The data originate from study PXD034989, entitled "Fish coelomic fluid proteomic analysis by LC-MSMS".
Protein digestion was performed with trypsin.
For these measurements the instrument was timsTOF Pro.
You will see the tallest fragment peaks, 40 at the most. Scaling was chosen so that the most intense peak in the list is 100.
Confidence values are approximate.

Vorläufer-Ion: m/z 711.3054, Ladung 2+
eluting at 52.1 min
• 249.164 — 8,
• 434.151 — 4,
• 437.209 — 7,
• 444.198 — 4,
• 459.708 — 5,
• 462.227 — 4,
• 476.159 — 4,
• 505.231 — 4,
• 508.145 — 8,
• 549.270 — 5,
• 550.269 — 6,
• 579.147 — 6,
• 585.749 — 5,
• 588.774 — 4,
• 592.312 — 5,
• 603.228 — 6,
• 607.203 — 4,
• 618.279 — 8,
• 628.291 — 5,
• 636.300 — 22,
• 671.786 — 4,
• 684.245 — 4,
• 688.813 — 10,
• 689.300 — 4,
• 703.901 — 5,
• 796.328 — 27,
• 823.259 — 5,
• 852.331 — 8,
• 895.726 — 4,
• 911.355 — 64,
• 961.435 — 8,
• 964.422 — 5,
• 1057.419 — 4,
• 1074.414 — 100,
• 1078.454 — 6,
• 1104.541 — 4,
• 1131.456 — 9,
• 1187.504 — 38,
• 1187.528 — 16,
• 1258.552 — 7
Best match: YALYDC[Carbamidomethyl]SWESK [very strong]
Mods: carbamidomethylation on C6; Molecular formula: C64H88N14O21S; Precursor mass error: -0.5 ppm; Intensity explained: 59%; Bonds covered: 7 of 10; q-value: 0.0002
Assigned peaks:
- y4, 549.270
- y5, 636.300
- y6, 796.328
- y7, 911.355
- y8, 1074.414
- y9, 1187.504
- y10, 1258.552
- y9-NH3++, 585.749
- internal-C[Carbamidomethyl]SW, 434.151